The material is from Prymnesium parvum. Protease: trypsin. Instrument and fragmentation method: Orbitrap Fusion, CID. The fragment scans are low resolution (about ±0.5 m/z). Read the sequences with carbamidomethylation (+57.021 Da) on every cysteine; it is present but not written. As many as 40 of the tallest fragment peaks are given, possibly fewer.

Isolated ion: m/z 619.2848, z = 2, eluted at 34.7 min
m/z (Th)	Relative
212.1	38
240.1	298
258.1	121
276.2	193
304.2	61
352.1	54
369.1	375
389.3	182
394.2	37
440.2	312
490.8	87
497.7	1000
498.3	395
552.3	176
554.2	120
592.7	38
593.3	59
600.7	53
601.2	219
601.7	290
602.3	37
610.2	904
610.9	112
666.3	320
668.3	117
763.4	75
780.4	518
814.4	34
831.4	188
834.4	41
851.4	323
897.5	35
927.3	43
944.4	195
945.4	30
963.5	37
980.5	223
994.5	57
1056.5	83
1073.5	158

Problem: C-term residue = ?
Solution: Lysine, i.e. K.

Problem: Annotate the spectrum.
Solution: 240.1 b2-H2O+, 258.1 b2+, 276.2 y2+, 369.1 b3-H2O+, 389.3 y3+, 440.2 b4-H2O+, 490.8 y8++, 552.3 y4+, 554.2 b5-H2O+, 610.2 p-H2O++, 666.3 y5+, 668.3 b6-H2O+, 763.4 y6-NH3+, 780.4 y6+, 831.4 b7-H2O+, 834.4 y7-NH3+, 851.4 y7+, 944.4 b8-H2O+, 963.5 y8-NH3+, 980.5 y8+, 1073.5 b9-H2O+

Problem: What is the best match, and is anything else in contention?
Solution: EQEANNYLEK
Match probability: 0.99

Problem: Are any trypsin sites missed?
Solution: Missed cleavages: none.